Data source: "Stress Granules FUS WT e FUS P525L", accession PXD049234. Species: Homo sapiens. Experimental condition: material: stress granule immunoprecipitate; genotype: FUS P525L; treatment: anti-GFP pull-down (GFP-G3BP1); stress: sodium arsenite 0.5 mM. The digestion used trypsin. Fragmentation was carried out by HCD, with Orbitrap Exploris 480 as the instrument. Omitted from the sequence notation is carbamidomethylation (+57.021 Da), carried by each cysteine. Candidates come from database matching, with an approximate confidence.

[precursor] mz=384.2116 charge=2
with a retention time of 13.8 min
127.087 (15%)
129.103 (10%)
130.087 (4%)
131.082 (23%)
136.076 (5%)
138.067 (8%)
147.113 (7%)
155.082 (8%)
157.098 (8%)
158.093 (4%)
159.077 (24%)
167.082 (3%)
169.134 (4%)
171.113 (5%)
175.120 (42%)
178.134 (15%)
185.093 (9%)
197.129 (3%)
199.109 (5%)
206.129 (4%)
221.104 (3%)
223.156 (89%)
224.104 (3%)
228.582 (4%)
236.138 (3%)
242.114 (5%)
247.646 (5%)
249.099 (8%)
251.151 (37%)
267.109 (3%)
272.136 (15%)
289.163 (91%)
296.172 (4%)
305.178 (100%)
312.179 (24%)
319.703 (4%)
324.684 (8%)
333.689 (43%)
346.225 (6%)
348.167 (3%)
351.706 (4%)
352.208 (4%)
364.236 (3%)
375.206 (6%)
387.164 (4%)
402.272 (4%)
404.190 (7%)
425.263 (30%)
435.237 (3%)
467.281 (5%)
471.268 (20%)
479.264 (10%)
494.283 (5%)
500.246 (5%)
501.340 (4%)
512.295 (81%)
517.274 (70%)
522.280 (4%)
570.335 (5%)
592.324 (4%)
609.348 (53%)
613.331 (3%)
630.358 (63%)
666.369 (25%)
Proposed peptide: TGPSLHR
Confidence: 99%
Intensity explained: 61%
Bonds covered: 6 of 6
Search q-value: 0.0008
Protein: Signal-induced proliferation-associated 1-like protein 1 (SIPA1L1, O43166)
Residues: 198-204
Order not fixed by the main ion series: none
Peaks accounted for: 175.120 [y1] | 312.179 [y2] | 425.263 [y3] | 512.295 [y4] | 609.348 [y5] | 305.178 [y5++] | 666.369 [y6] | 333.689 [y6++] | 159.077 [b2] | 158.093 [y1-NH3] | 494.283 [y4-H2O] | 247.646 [y4-H2O++] | 592.324 [y5-NH3] | 296.172 [y5-H2O++] | 324.684 [y6-H2O++] | 131.082 [a2] | 375.206 [p-H2O++] | 127.087 [internal-GP-CO] | 155.082 [internal-GP] | 157.098 [internal-PS-CO] | 167.082 [internal-PS-H2O] | 185.093 [internal-PS] | 223.156 [internal-LH-CO] | 224.104 [internal-GPS-H2O] | 242.114 [internal-GPS] | 251.151 [internal-LH] | 435.237 [internal-PSLH]